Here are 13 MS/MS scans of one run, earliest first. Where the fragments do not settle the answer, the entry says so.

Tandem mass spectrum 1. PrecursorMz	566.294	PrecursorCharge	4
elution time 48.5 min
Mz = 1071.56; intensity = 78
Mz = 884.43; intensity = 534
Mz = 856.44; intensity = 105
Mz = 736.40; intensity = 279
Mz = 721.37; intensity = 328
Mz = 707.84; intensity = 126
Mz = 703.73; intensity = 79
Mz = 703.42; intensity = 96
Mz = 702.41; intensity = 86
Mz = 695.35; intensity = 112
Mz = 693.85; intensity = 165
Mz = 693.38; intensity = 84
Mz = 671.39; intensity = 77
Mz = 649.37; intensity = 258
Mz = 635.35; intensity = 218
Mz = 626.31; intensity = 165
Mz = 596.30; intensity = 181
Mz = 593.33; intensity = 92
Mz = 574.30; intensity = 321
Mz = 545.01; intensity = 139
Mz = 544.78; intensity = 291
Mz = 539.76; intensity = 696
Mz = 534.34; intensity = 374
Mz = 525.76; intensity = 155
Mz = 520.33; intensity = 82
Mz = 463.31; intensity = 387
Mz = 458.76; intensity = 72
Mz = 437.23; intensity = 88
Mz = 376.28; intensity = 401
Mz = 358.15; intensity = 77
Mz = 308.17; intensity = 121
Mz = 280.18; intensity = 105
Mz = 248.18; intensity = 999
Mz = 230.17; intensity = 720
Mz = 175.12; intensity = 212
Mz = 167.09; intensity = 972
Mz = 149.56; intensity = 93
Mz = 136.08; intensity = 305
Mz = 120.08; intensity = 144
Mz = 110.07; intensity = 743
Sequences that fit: {"(tmt)-NTEFYH(cam)IPTHSDASK(tmt)": 0.90}
Modifications: a TMT 6/10/11-plex tag on the N-terminus, carbamidomethylation on H6 and a TMT 6/10/11-plex tag on K15
Calculated mass: 2261.1482 Da
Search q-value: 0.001
What each peak is: imm H (110.07); imm F (120.08); imm Y (136.08); intact tag (230.17); int(H(cam)I-CO) (280.18); int(H(cam)I) (308.17); int(YH(cam)) (358.15); y1 (376.28); y6++ (437.23); y2 (463.31); y3 (534.34); b6++ (539.76); b3 (574.30); b7++ (596.30); y4 (649.37); a4 (693.38); b9++ (695.35); b4 (721.37); y5 (736.40); y6-NH3 (856.44); b5 (884.43); y8 (1071.56)

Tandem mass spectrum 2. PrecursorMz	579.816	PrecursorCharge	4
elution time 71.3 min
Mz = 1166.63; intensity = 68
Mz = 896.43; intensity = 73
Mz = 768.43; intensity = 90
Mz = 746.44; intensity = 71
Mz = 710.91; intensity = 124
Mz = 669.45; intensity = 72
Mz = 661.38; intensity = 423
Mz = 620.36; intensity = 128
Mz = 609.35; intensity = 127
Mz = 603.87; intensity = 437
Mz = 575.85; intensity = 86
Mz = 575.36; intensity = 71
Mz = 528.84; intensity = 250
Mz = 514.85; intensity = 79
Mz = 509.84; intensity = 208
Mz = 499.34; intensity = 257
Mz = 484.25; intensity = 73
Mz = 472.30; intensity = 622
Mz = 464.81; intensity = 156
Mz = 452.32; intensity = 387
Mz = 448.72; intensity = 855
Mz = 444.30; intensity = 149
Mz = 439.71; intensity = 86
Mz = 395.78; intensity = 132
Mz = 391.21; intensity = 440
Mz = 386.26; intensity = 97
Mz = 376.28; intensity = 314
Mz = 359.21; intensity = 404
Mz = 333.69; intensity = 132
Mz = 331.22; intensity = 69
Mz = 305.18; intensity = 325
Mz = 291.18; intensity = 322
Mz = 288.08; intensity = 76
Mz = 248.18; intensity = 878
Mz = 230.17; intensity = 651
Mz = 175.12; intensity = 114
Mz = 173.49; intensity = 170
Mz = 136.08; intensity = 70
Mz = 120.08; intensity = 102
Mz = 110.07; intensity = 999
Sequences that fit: {"(tmt)-EIHGN(deam)DVDGMDLGK(tmt)K(tmt)": 0.99}
Modifications: a TMT 6/10/11-plex tag on the N-terminus, deamidation on N5, a TMT 6/10/11-plex tag on K14 and a TMT 6/10/11-plex tag on K15
Calculated mass: 2315.2400 Da
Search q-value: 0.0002
What each peak is: imm H (110.07); intact tag (230.17); int(GN(deam)D) (288.08); b3++ (305.18); a1 (331.22); b4++ (333.69); b1 (359.21); y1 (376.28); b5++ (391.21); y3++ (395.78); b6-H2O++ (439.71); a2 (444.30); b6++ (448.72); y4++ (452.32); b2 (472.30); y5++ (509.84); y6++ (575.36); y7++ (603.87); b3 (609.35); y8++ (661.38); y9++ (710.91); y10++ (768.43); b6 (896.43)

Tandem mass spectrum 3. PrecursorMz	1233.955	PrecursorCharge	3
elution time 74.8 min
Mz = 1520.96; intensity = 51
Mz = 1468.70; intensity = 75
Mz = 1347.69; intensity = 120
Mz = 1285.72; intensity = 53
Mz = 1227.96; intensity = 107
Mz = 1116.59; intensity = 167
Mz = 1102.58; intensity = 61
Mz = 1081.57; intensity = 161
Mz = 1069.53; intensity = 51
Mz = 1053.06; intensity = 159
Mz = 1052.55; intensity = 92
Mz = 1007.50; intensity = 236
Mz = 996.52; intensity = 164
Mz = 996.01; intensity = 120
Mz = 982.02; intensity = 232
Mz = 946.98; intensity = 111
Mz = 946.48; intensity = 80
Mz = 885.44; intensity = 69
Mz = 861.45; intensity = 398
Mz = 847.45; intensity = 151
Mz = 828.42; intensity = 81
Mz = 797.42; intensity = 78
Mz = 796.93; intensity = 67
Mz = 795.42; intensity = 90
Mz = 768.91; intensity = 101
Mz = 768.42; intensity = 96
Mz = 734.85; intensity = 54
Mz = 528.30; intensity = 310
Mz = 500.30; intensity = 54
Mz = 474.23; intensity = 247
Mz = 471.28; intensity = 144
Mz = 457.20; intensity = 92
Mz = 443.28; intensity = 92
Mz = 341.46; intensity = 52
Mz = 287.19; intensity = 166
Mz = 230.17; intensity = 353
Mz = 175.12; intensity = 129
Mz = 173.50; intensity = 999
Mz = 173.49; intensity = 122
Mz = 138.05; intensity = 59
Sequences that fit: {"(tmt)-GPSGPP(ox)GPDGNK(tmt)GEP(ox)GVLGAP(ox)GTAGPSGPSGLP(ox)GER": 0.35}
What each peak is: y1 (175.12); intact tag (230.17); b1 (287.19); a3 (443.28); y4-NH3 (457.20); b3 (471.28); y4 (474.23); a4 (500.30); b4 (528.30); y16++ (734.85); b12++ (768.42); b7 (795.42); b13++ (796.93); b13++ M+1 (797.42); y8 (828.42); b14++ (861.45); y9 (885.44); b16++ (946.48); b16++ M+1 (946.98); b17++ (996.01); b17++ M+1 (996.52); b9 (1007.50); b18++ (1052.55); b18++ M+1 (1053.06); y11 (1069.53); b20++ (1116.59); prec-H2O+++ (1227.96); y16 (1468.70)

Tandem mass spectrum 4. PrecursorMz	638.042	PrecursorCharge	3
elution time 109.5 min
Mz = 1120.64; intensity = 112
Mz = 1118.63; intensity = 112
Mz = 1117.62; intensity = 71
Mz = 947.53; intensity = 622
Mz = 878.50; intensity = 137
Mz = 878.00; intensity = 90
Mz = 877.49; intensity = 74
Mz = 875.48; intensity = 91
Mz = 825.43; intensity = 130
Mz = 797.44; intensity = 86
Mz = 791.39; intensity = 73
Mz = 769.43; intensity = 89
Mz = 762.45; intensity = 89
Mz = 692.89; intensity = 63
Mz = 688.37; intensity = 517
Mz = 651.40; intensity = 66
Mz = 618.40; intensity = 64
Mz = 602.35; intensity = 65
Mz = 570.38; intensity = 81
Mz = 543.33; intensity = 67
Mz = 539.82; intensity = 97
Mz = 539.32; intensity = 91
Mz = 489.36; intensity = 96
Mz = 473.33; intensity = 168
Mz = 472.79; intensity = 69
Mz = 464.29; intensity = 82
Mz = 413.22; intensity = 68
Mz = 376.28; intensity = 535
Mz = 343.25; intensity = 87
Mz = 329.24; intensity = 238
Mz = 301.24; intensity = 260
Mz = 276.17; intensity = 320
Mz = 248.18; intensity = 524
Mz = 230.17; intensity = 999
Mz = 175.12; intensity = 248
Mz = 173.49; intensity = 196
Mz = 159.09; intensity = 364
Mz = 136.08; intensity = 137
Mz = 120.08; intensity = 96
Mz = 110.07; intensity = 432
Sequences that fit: {"(tmt)-NK(tmt)PEWFFQK(tmt) via the M+1 peak": 0.40}
What each peak is: imm F (120.08); imm W (159.09); intact tag (230.17); y1 (376.28); b4++ (464.29); y3 (651.40)

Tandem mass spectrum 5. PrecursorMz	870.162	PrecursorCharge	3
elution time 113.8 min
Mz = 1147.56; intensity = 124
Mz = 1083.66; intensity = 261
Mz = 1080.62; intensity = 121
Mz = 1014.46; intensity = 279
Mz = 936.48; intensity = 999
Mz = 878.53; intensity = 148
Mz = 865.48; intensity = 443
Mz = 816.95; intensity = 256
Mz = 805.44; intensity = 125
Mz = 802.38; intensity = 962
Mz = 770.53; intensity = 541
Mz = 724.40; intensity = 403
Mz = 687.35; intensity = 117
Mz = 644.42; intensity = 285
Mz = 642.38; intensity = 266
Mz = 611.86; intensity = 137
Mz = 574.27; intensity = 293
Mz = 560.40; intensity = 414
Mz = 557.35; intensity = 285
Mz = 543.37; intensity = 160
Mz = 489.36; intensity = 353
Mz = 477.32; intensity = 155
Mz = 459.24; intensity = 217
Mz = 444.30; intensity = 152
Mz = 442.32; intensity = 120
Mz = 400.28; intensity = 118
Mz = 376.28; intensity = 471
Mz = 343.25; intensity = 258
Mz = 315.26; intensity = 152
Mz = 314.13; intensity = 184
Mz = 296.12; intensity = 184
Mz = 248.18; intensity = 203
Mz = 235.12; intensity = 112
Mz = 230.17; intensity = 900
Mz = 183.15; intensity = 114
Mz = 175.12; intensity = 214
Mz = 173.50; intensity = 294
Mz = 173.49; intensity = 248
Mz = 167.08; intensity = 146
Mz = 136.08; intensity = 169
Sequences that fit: {"(tmt)-LTVTPHPPPTDTTLRPMFK(tmt) via the M+1 peak": 0.90}
Modifications: a TMT 6/10/11-plex tag on the N-terminus and a TMT 6/10/11-plex tag on K19
Calculated mass: 2606.4660 Da
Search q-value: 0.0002
What each peak is: intact tag (230.17); int(PTD-H2O) (296.12); int(PTD) (314.13); a1 (315.26); b1 (343.25); y1 (376.28); b2 (444.30); b3 (543.37); y8++ (611.86); b4 (644.42); y12++ (816.95); y13++ (865.48); b6 (878.53)

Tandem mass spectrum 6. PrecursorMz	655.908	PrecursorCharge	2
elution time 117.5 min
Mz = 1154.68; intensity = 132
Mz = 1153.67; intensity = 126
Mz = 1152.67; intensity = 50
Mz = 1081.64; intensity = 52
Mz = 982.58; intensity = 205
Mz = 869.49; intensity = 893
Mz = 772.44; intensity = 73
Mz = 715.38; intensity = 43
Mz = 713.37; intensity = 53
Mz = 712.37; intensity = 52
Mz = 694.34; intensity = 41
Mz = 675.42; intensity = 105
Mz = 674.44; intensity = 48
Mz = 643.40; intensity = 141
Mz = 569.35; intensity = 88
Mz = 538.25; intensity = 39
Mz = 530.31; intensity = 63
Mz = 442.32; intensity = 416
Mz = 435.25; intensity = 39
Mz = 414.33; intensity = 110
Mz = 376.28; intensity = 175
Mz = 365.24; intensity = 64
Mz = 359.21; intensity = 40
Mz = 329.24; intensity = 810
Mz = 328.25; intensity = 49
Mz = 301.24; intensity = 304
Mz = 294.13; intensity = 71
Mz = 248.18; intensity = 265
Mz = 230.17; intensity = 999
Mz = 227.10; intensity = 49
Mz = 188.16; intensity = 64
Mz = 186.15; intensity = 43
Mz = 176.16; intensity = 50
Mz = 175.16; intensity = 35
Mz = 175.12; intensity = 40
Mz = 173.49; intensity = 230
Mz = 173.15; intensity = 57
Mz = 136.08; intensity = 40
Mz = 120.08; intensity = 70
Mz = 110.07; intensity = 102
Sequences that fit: {"(tmt)-VIPELN(-nh3)GK(tmt)": 0.70}
What each peak is: int(PE) (227.10); intact tag (230.17); a1 (301.24); b1 (329.24); y1 (376.28); a2 (414.33); y6++ (435.25); b2 (442.32); y3 (530.31); y4 (643.40); y5 (772.44); y6 (869.49); y7 (982.58)

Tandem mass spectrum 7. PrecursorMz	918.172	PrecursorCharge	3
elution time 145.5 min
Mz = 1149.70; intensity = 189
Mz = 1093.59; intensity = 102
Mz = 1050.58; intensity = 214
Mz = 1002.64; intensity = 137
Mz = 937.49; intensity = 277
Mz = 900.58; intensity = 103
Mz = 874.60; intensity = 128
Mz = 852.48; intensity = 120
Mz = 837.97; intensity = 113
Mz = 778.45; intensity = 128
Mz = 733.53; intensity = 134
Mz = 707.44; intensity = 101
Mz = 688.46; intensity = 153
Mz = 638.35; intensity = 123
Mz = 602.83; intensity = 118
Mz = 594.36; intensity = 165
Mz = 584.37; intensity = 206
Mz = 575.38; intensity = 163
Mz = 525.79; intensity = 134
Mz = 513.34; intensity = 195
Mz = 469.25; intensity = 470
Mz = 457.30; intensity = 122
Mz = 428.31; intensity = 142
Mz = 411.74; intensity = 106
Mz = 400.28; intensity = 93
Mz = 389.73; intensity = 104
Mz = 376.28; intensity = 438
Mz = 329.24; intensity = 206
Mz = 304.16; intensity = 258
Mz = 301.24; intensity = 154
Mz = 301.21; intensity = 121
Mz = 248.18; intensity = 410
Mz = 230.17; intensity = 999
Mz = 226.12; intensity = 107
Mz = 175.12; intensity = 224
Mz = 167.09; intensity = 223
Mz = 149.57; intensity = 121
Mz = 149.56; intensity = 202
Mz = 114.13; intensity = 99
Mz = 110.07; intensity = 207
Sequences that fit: {"(tmt)-AVGHLDDLPGALSALSDLH(cam)AHK(tmt)": 0.75}
What each peak is: imm H (110.07); int(PGA) (226.12); intact tag (230.17); b1 (301.21); y1 (376.28); y4++ (389.73); b2 (400.28); b6++ (411.74); b3 (457.30); b7++ (469.25); y2 (513.34); b8++ (525.79); y3 (584.37); b4 (594.36); b10++ (602.83); b11++ (638.35); b5 (707.44); y4 (778.45); b7 (937.49); b8 (1050.58); y7 (1093.59)

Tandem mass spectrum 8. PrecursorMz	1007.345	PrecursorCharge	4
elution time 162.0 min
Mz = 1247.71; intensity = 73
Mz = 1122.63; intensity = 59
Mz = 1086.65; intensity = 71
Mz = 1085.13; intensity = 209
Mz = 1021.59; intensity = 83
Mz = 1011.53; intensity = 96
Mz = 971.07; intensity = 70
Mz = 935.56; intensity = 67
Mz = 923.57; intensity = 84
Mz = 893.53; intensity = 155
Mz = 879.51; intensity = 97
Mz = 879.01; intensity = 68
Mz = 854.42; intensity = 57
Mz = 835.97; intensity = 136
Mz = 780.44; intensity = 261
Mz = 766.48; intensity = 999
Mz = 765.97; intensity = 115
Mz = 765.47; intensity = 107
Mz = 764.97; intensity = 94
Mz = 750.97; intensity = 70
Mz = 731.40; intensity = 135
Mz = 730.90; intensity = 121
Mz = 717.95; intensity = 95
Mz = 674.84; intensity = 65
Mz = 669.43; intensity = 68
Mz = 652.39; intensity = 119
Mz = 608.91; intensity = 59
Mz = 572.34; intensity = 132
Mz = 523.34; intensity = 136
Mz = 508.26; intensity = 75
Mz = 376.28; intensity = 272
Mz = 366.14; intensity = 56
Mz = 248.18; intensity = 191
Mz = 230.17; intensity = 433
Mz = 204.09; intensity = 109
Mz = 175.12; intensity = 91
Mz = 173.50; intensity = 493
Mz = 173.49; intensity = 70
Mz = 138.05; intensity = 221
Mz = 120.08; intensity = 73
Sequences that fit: {"(tmt)-SK(tmt)PSK(tmt)PSEPMLALDPIDPPGK(tmt)PIPLNITR via the M+1 peak": 0.90}
Modifications: a TMT 6/10/11-plex tag on the N-terminus, a TMT 6/10/11-plex tag on K2, a TMT 6/10/11-plex tag on K5 and a TMT 6/10/11-plex tag on K21
Calculated mass: 4024.3570 Da
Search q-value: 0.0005
What each peak is: y1 (175.12); intact tag (230.17); y10++ (669.43); y11++ (717.95); b8++ (764.97); b8++ M+1 (765.47); b8++ M+2 (765.97); y12++ (766.48); b10++ (879.01); b10++ M+1 (879.51); y8 (923.57); b11++ (935.56); b12++ (971.07); b14++ (1085.13); b17++ (1247.71)

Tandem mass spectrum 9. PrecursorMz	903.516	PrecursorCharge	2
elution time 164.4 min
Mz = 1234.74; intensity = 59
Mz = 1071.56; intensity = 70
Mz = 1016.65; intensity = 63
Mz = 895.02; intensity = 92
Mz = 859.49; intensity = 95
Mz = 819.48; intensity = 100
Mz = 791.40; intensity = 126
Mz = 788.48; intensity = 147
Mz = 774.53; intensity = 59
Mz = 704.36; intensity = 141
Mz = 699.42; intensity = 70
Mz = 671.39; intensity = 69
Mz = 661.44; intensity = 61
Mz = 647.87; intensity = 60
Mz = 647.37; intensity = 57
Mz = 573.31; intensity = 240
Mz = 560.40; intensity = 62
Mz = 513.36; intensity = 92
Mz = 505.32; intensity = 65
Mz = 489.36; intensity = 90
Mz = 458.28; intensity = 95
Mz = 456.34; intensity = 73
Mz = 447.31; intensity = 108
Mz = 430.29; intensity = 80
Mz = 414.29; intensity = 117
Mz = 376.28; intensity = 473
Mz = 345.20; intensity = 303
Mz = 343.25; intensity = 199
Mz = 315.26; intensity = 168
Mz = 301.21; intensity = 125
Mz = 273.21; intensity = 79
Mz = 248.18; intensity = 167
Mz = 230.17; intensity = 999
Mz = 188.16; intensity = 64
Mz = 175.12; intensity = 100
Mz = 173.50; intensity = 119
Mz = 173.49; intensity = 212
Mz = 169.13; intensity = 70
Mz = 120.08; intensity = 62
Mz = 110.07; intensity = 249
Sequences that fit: {"(tmt)-ALQEMLANTVEK(tmt) via the M+1 peak": 0.99}
Modifications: a TMT 6/10/11-plex tag on the N-terminus and a TMT 6/10/11-plex tag on K12
Calculated mass: 1804.0170 Da
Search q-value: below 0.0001
What each peak is: intact tag (230.17); a1 (273.21); b1 (301.21); y1 (376.28); b2 (414.29); y2 (505.32); b4 (671.39); y5 (819.48)

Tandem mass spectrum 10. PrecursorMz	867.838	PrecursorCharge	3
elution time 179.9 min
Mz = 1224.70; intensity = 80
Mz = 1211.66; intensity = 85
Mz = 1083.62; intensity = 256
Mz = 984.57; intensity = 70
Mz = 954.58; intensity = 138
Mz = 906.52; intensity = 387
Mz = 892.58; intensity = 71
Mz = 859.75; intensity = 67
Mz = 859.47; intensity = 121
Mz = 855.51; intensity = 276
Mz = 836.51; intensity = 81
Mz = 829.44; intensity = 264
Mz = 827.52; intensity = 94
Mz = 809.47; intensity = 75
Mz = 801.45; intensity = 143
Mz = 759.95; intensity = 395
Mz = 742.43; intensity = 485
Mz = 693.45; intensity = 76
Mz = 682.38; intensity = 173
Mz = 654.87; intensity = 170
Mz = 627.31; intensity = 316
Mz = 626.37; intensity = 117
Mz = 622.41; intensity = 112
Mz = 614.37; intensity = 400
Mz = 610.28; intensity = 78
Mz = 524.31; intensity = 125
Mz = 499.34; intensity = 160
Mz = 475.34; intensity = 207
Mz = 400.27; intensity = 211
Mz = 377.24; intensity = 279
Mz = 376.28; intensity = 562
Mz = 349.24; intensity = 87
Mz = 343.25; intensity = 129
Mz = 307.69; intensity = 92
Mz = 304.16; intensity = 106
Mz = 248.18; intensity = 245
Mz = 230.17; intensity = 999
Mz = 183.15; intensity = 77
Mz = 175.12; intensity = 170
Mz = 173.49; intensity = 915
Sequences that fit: {"(tmt)-GLVDQLVEPLGPGLK(tmt)PPEER": 0.99}
Modifications: a TMT 6/10/11-plex tag on the N-terminus and a TMT 6/10/11-plex tag on K15
Calculated mass: 2600.4943 Da
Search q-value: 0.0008
What each peak is: y1 (175.12); intact tag (230.17); y2 (304.16); b2 (400.27); b3 (499.34); y5-NH3 (610.28); b4 (614.37); y9++ (626.37); y5 (627.31); y10++ (654.87); b5 (742.43); y12++ (759.95); a6 (827.52); b6 (855.51); b7 (954.58); y6 (984.57); b8 (1083.62)

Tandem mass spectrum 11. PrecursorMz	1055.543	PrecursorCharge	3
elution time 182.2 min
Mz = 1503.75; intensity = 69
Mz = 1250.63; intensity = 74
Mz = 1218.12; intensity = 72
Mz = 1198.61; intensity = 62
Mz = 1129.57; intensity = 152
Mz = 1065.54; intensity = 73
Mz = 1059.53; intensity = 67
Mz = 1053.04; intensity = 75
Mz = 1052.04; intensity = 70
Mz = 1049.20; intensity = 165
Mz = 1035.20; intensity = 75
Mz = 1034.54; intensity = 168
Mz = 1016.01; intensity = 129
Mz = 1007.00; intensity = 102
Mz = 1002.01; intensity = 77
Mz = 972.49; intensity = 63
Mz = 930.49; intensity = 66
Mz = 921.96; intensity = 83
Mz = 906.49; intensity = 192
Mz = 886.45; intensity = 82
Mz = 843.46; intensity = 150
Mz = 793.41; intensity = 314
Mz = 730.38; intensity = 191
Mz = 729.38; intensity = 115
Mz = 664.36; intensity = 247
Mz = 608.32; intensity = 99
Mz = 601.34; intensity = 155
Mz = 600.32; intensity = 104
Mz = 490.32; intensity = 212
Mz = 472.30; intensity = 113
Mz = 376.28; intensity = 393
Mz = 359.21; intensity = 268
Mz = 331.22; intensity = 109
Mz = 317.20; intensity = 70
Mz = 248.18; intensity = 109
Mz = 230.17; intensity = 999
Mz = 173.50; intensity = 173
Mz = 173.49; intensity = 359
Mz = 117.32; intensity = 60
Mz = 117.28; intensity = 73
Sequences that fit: no confident match

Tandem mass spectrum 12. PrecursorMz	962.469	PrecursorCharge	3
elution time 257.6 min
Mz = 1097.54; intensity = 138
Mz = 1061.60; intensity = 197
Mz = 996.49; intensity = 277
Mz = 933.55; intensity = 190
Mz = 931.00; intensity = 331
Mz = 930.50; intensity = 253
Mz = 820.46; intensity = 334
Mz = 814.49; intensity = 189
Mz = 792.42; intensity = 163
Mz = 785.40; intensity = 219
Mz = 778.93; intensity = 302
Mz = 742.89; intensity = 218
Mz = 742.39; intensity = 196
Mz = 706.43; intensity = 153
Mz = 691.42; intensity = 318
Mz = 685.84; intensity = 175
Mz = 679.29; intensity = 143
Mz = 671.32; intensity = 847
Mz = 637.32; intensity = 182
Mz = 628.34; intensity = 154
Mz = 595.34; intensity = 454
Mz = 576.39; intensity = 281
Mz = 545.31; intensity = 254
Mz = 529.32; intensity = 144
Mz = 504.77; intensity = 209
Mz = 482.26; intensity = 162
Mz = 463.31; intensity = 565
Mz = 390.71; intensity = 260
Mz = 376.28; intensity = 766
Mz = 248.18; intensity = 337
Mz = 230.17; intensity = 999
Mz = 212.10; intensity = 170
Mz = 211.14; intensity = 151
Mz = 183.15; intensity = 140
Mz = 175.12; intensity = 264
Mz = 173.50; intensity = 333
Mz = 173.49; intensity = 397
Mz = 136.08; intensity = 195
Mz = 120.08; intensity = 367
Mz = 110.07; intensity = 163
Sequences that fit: {"(tmt)-YYDPK(succ)TC(cam)GFDFTGALEDISK(tmt)": 0.90}
Modifications: a TMT 6/10/11-plex tag on the N-terminus, succinylation on K5, carbamidomethylation on C7 and a TMT 6/10/11-plex tag on K20
Calculated mass: 2884.3883 Da
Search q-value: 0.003
What each peak is: imm F (120.08); imm Y (136.08); intact tag (230.17); y1 (376.28); y2 (463.31); y3 (576.39); b3 (671.32); y4 (691.42); y5 (820.46); y6 (933.55); b5 (996.49); y8 (1061.60); b6 (1097.54)

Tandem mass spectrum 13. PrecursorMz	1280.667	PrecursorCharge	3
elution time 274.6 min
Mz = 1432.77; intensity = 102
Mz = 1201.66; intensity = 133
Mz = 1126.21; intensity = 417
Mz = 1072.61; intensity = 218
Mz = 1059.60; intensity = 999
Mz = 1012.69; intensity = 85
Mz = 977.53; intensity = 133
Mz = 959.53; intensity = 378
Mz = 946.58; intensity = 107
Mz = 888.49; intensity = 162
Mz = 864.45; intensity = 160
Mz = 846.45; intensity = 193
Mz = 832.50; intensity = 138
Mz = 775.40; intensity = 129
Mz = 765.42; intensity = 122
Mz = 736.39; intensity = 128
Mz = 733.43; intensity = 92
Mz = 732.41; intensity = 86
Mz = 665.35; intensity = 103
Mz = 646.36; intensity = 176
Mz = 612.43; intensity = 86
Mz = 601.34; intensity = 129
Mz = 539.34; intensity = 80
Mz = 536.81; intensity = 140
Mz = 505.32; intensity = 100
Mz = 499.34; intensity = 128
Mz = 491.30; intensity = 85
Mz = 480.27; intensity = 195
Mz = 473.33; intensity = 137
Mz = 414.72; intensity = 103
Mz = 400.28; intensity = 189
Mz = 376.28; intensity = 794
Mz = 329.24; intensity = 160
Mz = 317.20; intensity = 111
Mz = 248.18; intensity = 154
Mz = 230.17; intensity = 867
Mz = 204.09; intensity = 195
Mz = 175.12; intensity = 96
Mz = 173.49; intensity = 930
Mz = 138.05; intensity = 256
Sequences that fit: {"(tmt)-TATAASNLIEVFVDGQSVM(ox)VEPGTTVLQAC(cam)EK(tmt)": 0.80, "(tmt)-TATAASNLIEVFVDGQSVMVEP(ox)GTTVLQAC(cam)EK(tmt)": 0.10}
What each peak is for the leading candidate: intact tag (230.17); y1 (376.28); y2 (505.32); y3 (665.35); b6 (732.41); y4 (736.39); b7 (846.45); y5 (864.45); b8 (959.53); y6 (977.53); b9 (1072.61); b10 (1201.66); y11 (1432.77)

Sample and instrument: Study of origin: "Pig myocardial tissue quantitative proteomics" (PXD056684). The analysed material came from Sus scrofa domesticus. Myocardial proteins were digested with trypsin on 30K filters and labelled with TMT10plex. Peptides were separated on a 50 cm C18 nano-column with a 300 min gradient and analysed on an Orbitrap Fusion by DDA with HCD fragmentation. For digestion, trypsin was used. For these measurements the instrument was Orbitrap Fusion and fragmentation was done by HCD.